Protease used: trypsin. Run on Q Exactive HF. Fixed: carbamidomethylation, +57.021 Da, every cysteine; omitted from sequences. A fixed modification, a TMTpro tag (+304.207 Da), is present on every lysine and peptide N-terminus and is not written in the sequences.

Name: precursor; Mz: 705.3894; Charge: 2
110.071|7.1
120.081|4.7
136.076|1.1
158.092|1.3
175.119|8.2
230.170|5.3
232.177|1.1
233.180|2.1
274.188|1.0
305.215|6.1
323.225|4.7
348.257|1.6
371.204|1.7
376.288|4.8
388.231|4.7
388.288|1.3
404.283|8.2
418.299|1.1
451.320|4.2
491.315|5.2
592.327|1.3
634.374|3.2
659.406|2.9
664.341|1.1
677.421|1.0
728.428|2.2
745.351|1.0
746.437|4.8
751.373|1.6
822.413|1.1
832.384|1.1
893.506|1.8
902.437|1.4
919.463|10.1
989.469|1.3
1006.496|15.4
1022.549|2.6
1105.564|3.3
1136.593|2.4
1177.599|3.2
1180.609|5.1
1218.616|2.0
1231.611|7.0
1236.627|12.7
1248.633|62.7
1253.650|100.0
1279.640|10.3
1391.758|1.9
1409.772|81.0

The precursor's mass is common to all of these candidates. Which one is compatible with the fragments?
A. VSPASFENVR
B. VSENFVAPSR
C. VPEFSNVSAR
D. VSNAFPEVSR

Answer: A
Count the b and y ions that match: 15 for A, 5 for B, 3 for C and 5 for D.

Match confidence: 0.99
Peak labels:
- 175.119: y1
- 274.188: y2
- 388.231: y3
- 664.341: y5
- 751.373: y6
- 822.413: y7
- 919.463: y8
- 1006.496: y9
- 404.283: b1
- 491.315: b2
- 659.406: b4
- 746.437: b5
- 893.506: b6
- 1022.549: b7
- 1136.593: b8
- 158.092: y1-17
- 371.204: y3-17
- 902.437: y8-17
- 989.469: y9-17
- 728.428: b5-18
- 376.288: a1
- 1409.772: parent
- 120.081: immonium F
- 305.215: tag ion